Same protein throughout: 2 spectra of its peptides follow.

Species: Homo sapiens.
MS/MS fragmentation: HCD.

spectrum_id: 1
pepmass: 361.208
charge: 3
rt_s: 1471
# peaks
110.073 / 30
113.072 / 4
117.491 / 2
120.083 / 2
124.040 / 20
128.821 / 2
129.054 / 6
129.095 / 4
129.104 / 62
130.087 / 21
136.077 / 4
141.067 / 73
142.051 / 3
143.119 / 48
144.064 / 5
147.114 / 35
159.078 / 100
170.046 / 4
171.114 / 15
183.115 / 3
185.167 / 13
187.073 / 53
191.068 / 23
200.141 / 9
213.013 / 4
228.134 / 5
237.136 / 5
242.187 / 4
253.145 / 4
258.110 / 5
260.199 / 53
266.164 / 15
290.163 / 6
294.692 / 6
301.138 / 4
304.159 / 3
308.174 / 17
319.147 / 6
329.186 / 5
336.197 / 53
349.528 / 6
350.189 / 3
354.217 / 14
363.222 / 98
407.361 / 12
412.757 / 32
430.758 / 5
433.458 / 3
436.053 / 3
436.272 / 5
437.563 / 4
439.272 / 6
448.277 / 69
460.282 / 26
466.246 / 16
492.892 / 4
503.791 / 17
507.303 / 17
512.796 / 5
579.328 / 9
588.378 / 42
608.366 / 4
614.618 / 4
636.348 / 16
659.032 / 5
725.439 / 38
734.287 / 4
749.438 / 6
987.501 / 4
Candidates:
* GEAVHKAELK, 99%
Peak identities: 110.073 Imm-H, 129.104 y1-H2O, 130.087 y1-NH3, 143.119 AV-CO internal, 147.114 y1, 159.078 a2, 171.114 AV internal, 187.073 b2, 200.141 KA internal, 237.136 VH internal, 242.187 y2-H2O, 258.110 b3, 260.199 y2, 266.164 HK internal, 294.692 y5²⁺, 308.174 AVH internal, 329.186 KAE internal, 354.217 y6-H2O²⁺, 363.222 y6²⁺, 412.757 y7²⁺, 436.272 AVHK internal, 439.272 y8-H2O²⁺, 448.277 y8²⁺, 460.282 y4, 466.246 HKAE internal, 503.791 y9-H2O²⁺, 512.796 y9²⁺, 588.378 y5, 725.439 y6

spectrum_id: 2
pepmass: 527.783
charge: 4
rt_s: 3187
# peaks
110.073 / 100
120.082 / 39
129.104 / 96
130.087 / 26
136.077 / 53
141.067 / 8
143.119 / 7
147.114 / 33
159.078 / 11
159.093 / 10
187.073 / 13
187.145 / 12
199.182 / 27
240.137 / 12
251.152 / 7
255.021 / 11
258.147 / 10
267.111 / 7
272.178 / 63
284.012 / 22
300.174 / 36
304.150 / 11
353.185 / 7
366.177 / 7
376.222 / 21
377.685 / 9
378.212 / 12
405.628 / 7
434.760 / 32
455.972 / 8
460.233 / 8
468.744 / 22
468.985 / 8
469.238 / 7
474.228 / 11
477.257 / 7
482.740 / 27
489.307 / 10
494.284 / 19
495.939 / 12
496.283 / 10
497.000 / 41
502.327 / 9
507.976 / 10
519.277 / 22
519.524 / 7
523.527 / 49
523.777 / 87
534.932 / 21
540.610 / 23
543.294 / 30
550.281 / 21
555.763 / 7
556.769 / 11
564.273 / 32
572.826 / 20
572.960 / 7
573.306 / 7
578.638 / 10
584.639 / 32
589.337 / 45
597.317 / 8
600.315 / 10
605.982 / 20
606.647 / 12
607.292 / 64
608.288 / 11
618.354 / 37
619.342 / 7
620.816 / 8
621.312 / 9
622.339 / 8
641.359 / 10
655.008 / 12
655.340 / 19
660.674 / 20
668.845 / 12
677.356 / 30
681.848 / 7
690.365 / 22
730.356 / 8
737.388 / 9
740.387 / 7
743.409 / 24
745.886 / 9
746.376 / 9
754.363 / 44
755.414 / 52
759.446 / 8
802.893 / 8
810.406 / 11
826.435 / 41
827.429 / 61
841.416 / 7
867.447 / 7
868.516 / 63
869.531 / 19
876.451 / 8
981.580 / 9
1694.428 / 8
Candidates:
* KDLHEGFHYIIHELTQK, 99%
Peak identities: 110.073 Imm-H, 120.082 Imm-F, 129.104 y1-H2O, 130.087 y1-NH3, 136.077 Imm-Y, 147.114 y1, 258.147 y2-NH3, 366.177 DLH internal, 376.222 y3, 378.212 y6²⁺, 434.760 y7²⁺, 474.228 b8-NH3²⁺, 477.257 b4-NH3, 482.740 b8²⁺, 489.307 y4, 494.284 b4, 495.939 y12³⁺, 523.527 precursor-NH3⁴⁺, 523.777 precursor-NH3⁴⁺ M+1, 540.610 b13³⁺, 555.763 b9-NH3²⁺, 564.273 b9²⁺, 572.826 y9²⁺, 584.639 y14³⁺, 618.354 y5, 620.816 b10²⁺, 621.312 b10²⁺ M+1, 622.339 y15³⁺, 641.359 y10²⁺, 660.674 y16³⁺, 668.845 b11-NH3²⁺, 677.356 b11²⁺, 743.409 y12²⁺, 745.886 b12²⁺, 755.414 y6, 810.406 b13²⁺, 867.447 y14-H2O²⁺, 876.451 y14²⁺, 981.580 y8

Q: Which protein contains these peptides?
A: Serpin A12 (SERPINA12, Q8IW75).

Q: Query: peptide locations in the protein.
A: KDLHEGFHYIIHELTQK (110-126), GEAVHKAELK (350-359).

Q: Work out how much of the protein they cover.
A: A total of 27 of 414 residues (7%).